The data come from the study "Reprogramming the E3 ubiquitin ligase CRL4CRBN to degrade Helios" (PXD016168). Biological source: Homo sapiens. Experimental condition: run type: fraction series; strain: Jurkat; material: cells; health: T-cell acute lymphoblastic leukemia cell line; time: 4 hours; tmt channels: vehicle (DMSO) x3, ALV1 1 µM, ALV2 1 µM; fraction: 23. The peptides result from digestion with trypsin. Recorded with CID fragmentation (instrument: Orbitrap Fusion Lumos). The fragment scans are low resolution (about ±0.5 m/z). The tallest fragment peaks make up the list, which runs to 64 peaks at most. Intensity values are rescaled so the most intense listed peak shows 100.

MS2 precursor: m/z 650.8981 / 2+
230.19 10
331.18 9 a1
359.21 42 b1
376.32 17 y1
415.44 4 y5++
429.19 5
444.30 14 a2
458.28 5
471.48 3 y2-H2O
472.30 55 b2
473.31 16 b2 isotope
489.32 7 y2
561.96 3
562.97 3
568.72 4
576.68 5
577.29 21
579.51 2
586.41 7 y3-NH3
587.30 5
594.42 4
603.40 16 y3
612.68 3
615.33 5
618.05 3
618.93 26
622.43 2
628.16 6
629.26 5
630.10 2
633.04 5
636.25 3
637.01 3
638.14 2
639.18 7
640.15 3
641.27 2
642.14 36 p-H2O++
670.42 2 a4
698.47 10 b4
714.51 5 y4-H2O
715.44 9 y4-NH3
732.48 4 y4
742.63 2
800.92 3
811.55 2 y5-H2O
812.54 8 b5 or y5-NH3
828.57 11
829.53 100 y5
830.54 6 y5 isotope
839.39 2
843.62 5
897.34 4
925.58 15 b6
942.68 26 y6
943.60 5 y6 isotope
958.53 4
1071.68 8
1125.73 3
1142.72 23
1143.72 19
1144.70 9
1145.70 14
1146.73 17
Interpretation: [+229.1629]-ELPENLK[+229.1629] - probable, 90%; or [+229.1629]-LENEIPK[+229.1629] - outside chance, 10%
Modified residues: a TMT 6/10/11-plex tag on the N-terminus and a TMT 6/10/11-plex tag on K7 | Monoisotopic mass: 1299.7804 Da | Error: +1.0 ppm | Matched intensity: 61% | Bonds covered: 6 of 6 | Residues whose order the peaks leave open: none